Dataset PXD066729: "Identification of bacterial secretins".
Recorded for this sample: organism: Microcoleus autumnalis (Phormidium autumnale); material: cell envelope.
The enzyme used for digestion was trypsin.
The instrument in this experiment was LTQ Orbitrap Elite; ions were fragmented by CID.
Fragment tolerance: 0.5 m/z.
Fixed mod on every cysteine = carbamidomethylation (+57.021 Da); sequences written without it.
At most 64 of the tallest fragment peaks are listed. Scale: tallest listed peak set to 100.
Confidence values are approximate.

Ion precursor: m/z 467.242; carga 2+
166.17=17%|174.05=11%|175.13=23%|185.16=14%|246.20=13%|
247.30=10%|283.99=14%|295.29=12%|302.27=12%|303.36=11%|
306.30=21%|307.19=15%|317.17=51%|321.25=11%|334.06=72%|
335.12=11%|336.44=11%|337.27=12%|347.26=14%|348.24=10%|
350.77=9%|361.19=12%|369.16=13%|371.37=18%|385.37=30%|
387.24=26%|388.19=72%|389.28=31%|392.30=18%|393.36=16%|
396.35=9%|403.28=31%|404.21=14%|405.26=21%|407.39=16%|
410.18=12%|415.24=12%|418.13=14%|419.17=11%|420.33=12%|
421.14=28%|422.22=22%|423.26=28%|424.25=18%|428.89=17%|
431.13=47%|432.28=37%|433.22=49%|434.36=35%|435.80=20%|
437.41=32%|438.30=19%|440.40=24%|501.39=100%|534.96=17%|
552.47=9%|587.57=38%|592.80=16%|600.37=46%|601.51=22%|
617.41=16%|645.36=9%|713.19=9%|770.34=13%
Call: DW(diox)VLAAAR, 90%
PTMs: dioxidation on W2; Matched intensity: 34%; Bond coverage: 6 of 7; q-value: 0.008; Protein: Tim44-like domain-containing protein (MXAN_3756, Q1D5Y5); Location: 495-502; Neutral mass: 932.469 Da; Order not shown by the fragments: D1-W2
Peak labels: [(175.13, "y1"), (246.20, "y2"), (317.17, "y3"), (334.06, "b2"), (388.19, "y4"), (405.26, "a3"), (415.24, "b3-H2O"), (433.22, "b3"), (501.39, "y5"), (600.37, "y6"), (601.51, "y6 isotope")]